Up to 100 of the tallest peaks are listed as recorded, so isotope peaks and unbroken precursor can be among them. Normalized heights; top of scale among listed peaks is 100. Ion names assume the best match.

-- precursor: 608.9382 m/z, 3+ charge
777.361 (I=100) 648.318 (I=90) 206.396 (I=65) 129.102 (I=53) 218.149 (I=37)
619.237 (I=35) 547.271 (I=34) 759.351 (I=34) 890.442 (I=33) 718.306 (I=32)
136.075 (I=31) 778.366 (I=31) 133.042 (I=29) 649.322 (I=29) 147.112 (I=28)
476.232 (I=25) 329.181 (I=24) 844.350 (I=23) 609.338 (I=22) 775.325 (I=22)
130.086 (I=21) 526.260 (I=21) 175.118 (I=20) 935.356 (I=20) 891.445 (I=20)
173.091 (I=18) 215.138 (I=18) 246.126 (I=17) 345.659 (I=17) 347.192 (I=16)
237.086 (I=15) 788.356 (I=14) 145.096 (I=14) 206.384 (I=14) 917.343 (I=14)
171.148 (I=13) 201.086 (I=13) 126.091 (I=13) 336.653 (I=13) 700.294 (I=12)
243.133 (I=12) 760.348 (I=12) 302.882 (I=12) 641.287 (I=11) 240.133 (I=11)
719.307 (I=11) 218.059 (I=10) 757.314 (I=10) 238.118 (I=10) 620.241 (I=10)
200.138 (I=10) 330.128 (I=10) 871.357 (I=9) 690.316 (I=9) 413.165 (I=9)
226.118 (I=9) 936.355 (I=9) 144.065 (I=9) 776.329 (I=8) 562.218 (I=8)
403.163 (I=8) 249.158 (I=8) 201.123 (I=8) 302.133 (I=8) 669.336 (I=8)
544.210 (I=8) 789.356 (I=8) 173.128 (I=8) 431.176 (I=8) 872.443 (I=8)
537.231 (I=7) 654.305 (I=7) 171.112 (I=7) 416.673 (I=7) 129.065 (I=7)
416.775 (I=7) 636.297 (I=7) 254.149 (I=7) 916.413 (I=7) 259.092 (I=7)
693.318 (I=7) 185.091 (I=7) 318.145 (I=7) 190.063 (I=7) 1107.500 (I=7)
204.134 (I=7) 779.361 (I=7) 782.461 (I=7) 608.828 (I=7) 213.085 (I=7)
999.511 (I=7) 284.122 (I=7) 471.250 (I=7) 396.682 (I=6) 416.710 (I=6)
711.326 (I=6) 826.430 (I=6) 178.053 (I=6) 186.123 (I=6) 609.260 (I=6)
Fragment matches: 777.361 y7 | 648.318 y6 | 129.102 y1-H2O | 218.149 y2 | 619.237 b5 | 547.271 y5 | 759.351 y7-H2O | 890.442 y8 | 718.306 b6 | 778.366 y7 isotope | 133.042 immonium C(cam) | 649.322 y6 isotope | 147.112 y1 | 476.232 y4 | 329.181 y3-H2O | 775.325 b7 | 130.086 y1-NH3 | 935.356 b8 | 891.445 y8 isotope | 173.091 internal TA | 215.138 internal LE-CO | 347.192 y3 | 145.096 internal TA-CO | 917.343 b8-H2O | 201.086 internal AE | 700.294 b6-H2O | 243.133 internal LE | 760.348 y7-H2O isotope | 719.307 b6 isotope | 218.059 internal GC[Carbamidomethyl] | 757.314 b7-H2O | 620.241 b5 isotope | 200.138 y2-H2O | 330.128 internal AEE | 871.357 b8-CH4SO | 936.355 b8 isotope | 776.329 b7 isotope | 562.218 b4 | 403.163 internal C[Carbamidomethyl]LE | 201.123 y2-NH3 | 302.133 internal ETA | 544.210 b4-H2O | 431.176 internal ETAE | 654.305 b6-CH4SO | 171.112 b1 | 254.149 b2-CH4SO | 259.092 internal EE | 318.145 b2 | 190.063 internal GC[Carbamidomethyl]-CO | 1107.500 y10 | 284.122 internal ETA-H2O | 711.326 b7-CH4SO
Matches:
  [Acetyl]-KM[Oxidation]EDGVGC[Carbamidomethyl]LETAEEAK: 0.90
Elemental formula: C73H121N19O31S2
Theoretical neutral mass: 1823.7917 Da
Precursor mass error: +0.6 ppm
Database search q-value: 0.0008
From protein: Myosin-9 (Myh9, Q8VDD5)
Position in protein: 1372-1387
Species: Mus musculus
Measured neutral mass: 1823.793 Da
Order not shown by the fragments: E3-D4

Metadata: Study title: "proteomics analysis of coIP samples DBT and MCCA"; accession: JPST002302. This sample is of Mus musculus origin. Sample details: genotype: wild type; treatment: anti-MCCA antibody pull-down. Proteins were digested with trypsin. Instrument used: Q Exactive. Fragmentation used: HCD.